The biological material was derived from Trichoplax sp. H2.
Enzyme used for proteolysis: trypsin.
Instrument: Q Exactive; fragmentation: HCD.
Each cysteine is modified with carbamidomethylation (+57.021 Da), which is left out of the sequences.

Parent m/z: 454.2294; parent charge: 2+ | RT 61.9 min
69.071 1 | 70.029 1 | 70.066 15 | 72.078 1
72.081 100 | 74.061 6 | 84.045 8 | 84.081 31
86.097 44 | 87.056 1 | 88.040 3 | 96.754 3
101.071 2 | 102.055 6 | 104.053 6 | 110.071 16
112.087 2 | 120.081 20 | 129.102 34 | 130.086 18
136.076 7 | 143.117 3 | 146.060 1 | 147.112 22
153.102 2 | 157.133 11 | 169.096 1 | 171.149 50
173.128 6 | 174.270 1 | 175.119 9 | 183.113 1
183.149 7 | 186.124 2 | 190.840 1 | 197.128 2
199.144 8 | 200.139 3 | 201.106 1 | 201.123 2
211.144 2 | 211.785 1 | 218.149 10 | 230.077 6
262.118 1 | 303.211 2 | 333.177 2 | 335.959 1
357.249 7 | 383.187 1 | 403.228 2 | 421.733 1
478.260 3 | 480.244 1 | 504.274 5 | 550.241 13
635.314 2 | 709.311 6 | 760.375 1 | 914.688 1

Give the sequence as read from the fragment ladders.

Precursor: m/z 454.2294; charge: 2+; neutral mass: 906.444 Da.

Beginning at water plus a proton (19.018), read the y ions from the C-terminus:
y1 147.112: +128.094 = K
y2 218.149: +71.037 = A
y3 333.177: +115.028 = D
y4 480.244: +147.067 = F
y6 709.311: +229.067 = possibly D + N
The whole peptide (MH+) lies 198.14 above the last y ion, matching possibly V + V

Together the steps give [gap 198.14][gap 229.067]FDAK, with each open stretch written as its mass.

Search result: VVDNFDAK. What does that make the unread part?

The gap of 198.14 is VV, calculated 198.137.
The gap of 229.067 is DN, calculated 229.070.
Its calculated mass is 906.445 Da, and the precursor gives 906.444.

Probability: 0.99
Assignments: y1 (147.112), y2 (218.149), y3 (333.177), y4 (480.244), y6 (709.311), b2 (199.144), y1-18 (129.102), y1-17 (130.086), y2-18 (200.139), y2-17 (201.123), a2 (171.149), int DN (230.077), int NF (262.118), Imm-V (72.081), Imm-K-17 (84.081), Imm-N (87.056), Imm-D (88.040), Imm-F (120.081)